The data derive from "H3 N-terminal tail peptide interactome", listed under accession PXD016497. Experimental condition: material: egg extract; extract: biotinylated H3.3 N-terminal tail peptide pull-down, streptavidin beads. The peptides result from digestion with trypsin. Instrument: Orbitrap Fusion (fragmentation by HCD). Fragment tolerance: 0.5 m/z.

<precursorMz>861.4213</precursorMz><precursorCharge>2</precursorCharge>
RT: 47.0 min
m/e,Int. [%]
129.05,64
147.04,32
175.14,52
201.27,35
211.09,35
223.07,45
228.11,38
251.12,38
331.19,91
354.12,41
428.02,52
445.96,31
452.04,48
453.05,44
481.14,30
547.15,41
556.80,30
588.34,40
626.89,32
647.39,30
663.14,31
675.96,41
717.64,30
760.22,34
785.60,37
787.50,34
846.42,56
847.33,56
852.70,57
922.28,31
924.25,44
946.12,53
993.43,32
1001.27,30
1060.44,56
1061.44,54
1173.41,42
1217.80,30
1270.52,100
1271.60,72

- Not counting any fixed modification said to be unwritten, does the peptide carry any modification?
  No.

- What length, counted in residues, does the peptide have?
  Residue count: 16.

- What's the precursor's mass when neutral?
  Take the m/z, subtract 1.00728, multiply what remains by 2, and you get 1720.828 Da.

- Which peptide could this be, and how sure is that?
  SYNSPINVSNVSEPSK
Posterior probability: 99%
Runners-up: n/a

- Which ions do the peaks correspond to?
  y1 147.04, y3 331.19, y5 547.15, y7 760.22, y8 847.33, y10 1060.44, y11 1173.41, y12 1270.52, b2 251.12, b4 452.04, y1-18 129.05, a2 223.07, p-18^2+ 852.70, y12 iso1 1271.60

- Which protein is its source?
  Serine/threonine-protein kinase greatwall (mastl, Q6NTJ3), residues 674 to 689 (shared; other genes: 2).

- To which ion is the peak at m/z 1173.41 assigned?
  The ion y11 gives the peak at m/z 1173.41; it corresponds to the last 11 residues (INVSNVSEPSK), charge 1+.

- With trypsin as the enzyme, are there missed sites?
  There are none.